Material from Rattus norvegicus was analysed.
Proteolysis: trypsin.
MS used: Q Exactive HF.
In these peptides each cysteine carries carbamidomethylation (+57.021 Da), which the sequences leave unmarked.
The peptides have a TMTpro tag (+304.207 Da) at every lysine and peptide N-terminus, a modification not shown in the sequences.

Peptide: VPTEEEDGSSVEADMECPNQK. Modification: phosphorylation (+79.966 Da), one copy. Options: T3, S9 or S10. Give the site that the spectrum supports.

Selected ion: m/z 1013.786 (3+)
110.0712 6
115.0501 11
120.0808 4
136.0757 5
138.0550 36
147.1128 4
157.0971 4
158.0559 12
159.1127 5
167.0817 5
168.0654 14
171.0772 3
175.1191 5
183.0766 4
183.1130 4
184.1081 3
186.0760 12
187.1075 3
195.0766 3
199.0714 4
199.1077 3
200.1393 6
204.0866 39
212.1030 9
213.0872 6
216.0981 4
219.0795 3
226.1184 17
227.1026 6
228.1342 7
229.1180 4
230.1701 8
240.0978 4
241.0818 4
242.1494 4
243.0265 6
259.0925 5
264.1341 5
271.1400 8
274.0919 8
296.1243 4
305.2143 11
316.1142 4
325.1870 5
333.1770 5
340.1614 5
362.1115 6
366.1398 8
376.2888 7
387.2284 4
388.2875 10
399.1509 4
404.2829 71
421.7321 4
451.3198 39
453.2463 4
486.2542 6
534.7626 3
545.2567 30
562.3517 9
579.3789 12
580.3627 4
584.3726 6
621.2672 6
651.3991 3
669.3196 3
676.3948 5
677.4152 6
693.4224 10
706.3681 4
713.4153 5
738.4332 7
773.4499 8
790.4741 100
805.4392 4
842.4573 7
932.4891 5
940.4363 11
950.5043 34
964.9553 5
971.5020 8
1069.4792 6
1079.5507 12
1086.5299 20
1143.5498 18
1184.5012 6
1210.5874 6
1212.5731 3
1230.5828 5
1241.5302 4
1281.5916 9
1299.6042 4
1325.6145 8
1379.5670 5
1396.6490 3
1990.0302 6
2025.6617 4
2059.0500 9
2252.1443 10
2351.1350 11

The position is T3, as in VPT[+79.9663]EEEDGSSVEADMECPNQK. Localization to T3 is in line with b5 at 940.4363, b6 at 1069.4792 and b7 at 1184.5012; localization to S9 is not. b5 at 940.4363, b6 at 1069.4792 and b7 at 1184.5012 can be matched with the modification on T3, but not with it on S10.

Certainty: firm
Fragment annotation: 451.3198 = y1; 579.3789 = y2; 693.4224 = y3; 790.4741 = y4; 950.5043 = y5; 1079.5507 = y6; 1210.5874 = y7; 1325.6145 = y8; 1396.6490 = y9; 404.2829 = b1; 940.4363 = b5; 1069.4792 = b6; 1184.5012 = b7; 1241.5302 = b8; 562.3517 = y2-17; 676.3948 = y3-17; 773.4499 = y4-17; 387.2284 = y4-17^2; 584.3726 = b3-98; 713.4153 = b4-98; 842.4573 = b5-98; 971.5020 = b6-98; 1086.5299 = b7-98; 1143.5498 = b8-98; 1230.5828 = b9-98; 376.2888 = a1; 159.1127 = internal SV-28; 184.1081 = internal PN-28; 187.1075 = internal SV; 212.1030 = internal PN; 229.1180 = internal VE; 241.0818 = internal EE-18; 259.0925 = internal EE; 316.1142 = internal EAD; 340.1614 = internal PNQ; 305.2143 = whole tag